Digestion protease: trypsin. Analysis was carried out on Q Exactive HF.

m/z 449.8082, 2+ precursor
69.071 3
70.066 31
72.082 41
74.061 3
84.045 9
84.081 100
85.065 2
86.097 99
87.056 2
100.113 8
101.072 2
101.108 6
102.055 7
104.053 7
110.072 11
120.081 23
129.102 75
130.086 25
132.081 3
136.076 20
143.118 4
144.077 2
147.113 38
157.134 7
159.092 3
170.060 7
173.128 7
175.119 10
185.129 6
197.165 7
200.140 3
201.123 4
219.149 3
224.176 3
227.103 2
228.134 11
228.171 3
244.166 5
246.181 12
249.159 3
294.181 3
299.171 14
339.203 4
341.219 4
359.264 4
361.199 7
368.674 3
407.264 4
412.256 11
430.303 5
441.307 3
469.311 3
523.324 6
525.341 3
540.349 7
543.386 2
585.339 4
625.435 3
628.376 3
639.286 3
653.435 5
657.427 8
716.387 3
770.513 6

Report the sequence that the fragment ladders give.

Charge 2+ and m/z 449.8082 put the neutral mass of the precursor at 897.602 Da.

With water plus a proton (19.018) as the starting point, the y ladder from the C-terminus reads:
y1 147.113: +128.095 = K
y2 246.181: +99.068 = V
y3 359.264: +113.083 = L/I
y4 430.303: +71.039 = A
y5 543.386: +113.083 = L/I
y6 657.427: +114.041 = N
y7 770.513: +113.086 = L/I
From the last y ion to the intact peptide (MH+): 128.10 = K

Stepping through the b ions from the N-terminus, beginning from a proton (1.007):
b? 469.311: +468.304 = an open gap
b? 540.349: +71.038 = A
b? 653.435: +113.086 = L/I
Last b ion to MH+ minus water: 227.16 = a gap consistent with K + V

The matched peptide is KLNIAIVK, calculated mass 897.601 Da. Note that the steps do not separate L from I.

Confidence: very high
Peak assignments: [(72.082, "immonium V"), (84.081, "immonium K-NH3"), (86.097, "immonium L/I"), (87.056, "immonium N"), (101.108, "a(1)+"), (129.102, "y(1)-H2O+"), (130.086, "y(1)-NH3+"), (147.113, "y(1)+"), (224.176, "b(2)-H2O+"), (228.171, "y(2)-H2O+"), (246.181, "y(2)+"), (299.171, "NIA internal"), (339.203, "b(3)-NH3+"), (341.219, "LNI internal"), (359.264, "y(3)+"), (412.256, "LNIA internal"), (430.303, "y(4)+"), (469.311, "b(4)+"), (523.324, "b(5)-NH3+"), (540.349, "b(5)+"), (543.386, "y(5)+"), (625.435, "a(6)+"), (653.435, "b(6)+"), (657.427, "y(6)+"), (770.513, "y(7)+")]